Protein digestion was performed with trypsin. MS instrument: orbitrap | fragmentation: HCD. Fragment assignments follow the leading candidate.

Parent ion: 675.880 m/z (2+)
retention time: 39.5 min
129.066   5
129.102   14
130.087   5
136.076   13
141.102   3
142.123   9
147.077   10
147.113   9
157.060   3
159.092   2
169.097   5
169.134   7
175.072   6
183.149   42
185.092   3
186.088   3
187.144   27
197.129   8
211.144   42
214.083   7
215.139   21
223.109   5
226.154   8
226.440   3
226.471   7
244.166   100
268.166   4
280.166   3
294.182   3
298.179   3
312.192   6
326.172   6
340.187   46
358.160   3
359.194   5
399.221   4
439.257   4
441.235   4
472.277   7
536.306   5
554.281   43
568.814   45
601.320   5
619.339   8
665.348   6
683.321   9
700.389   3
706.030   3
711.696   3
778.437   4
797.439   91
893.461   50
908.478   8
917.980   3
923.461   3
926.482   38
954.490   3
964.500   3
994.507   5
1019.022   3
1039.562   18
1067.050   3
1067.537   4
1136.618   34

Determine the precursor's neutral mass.
1349.745 Da = 2 × (m/z − 1.00728).

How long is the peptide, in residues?
Length: 12 residues.

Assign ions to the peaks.
  147.113 y1 +K
  244.166 y2 +P
  359.194 y3 +D
  472.277 y4 +L
  601.320 y5 +E
  700.389 y6 +V
  797.439 y7 +P
  399.221 y7²⁺
  926.482 y8 +E
  1039.562 y9 +L
  1136.618 y10 +P
  568.814 y10²⁺
  619.339 y11²⁺ +T
  215.139 b2 +IT
  312.192 b3 +P
  129.102 y1-H2O
  130.087 y1-NH3
  226.154 y2-H2O
  908.478 y8-H2O
  197.129 b2-H2O
  294.182 b3-H2O
  536.306 b5-H2O
  187.144 a2
  183.149 internal PL-CO
  211.144 internal PL
  326.172 internal EPV
  340.187 internal PLE
  358.160 internal ELD
  439.257 internal LEPV
  441.235 internal TPLE
  554.281 internal PVELD
  665.348 internal PLEPVE

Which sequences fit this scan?
ITPLEPVELDPK
Est. probability: 99%

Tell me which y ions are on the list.
y1, y2, y3, y4, y5, y6, y7, y8, y9, y10 and y11.

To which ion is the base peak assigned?
The peak at m/z 244.166 belongs to y2, i.e. the last 2 residues (PK), charge 1+.